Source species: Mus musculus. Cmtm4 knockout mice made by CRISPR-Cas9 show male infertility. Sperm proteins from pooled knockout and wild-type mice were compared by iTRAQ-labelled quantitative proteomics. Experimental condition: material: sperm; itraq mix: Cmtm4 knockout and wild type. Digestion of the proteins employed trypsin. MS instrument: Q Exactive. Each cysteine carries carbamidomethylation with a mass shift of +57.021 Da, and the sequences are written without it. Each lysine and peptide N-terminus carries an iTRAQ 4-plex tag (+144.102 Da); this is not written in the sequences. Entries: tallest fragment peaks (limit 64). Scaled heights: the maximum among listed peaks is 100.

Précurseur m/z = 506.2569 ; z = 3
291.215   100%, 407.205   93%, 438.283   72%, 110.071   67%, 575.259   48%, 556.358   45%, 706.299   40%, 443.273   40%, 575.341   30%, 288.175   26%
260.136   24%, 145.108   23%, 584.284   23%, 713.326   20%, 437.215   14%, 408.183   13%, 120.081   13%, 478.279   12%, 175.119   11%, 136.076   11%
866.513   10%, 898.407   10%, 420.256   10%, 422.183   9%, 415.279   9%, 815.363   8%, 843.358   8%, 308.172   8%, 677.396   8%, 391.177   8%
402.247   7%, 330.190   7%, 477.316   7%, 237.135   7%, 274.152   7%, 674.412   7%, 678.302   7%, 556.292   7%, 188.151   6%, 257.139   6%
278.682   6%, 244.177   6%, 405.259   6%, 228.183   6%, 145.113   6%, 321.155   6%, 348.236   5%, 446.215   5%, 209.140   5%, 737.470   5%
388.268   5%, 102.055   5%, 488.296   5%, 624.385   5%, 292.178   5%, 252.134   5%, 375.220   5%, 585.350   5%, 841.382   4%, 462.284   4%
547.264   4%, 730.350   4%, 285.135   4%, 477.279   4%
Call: DWEMHVHFK
Estimated confidence: very high, 99%
Mods: only the fixed ones
Mass error: -3.1 ppm
Explained intensity: 52%
Protein: Vesicular integral-membrane protein VIP36 (Lman2, Q9DBH5)
Order not shown by the fragments: none
Annotation: {"291.215": "y1", "438.283": "y2", "110.071": "imm. H", "575.259": "b3", "706.299": "b4", "575.341": "y3", "288.175": "y3^2+", "260.136": "b1", "145.108": "whole tag", "120.081": "imm. F", "422.183": "b5^2+", "815.363": "a5", "843.358": "b5", "237.135": "int(HV)", "674.412": "y4", "678.302": "a4", "257.139": "int(HF-28)", "446.215": "b2", "209.140": "int(HV-28)", "102.055": "imm. E", "547.264": "a3", "285.135": "int(HF)"}